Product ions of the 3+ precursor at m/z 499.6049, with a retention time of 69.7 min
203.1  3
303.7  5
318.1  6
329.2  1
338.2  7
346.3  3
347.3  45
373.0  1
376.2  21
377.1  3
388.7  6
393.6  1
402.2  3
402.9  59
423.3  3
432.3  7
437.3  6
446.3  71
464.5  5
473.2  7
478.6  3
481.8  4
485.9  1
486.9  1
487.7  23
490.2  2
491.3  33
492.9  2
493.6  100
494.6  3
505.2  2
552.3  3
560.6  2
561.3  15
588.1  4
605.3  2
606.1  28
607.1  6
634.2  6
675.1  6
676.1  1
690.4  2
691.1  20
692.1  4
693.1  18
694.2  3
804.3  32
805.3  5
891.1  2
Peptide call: (+229.16)-QFEGLSDDK(+229.16)
Chance of being right: 0.99
Next best: none
Calculated mass: 1495.7924 Da | Precursor error: +0.3 ppm | Matched intensity: 86% | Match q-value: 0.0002 | Protein match: Erlin-2 (Erlin2, Q8BFZ9) | Location: 315-323 | Species: Mus musculus | Neutral mass: 1495.793 Da
Assignments:
493.6  p-H2O+++
446.3  b6++
402.9  b5++
347.3  y4++
491.3  y2
804.3  b5
606.1  y3
487.7  y7-H2O++
376.2  y1
691.1  b4
693.1  y4
561.3  b8++ or y8-H2O++
473.2  y2-H2O
432.3  y6++
607.1  y3 13C
634.2  b3
805.3  b5 13C
303.7  y3++
692.1  b4 13C
588.1  y3-H2O
377.1  y1 13C
694.2  y4 13C

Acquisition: The sample under study is from Mus musculus. Enzyme used for proteolysis: trypsin. Fragmented by CID. The fragment scans are low resolution (about ±0.5 m/z).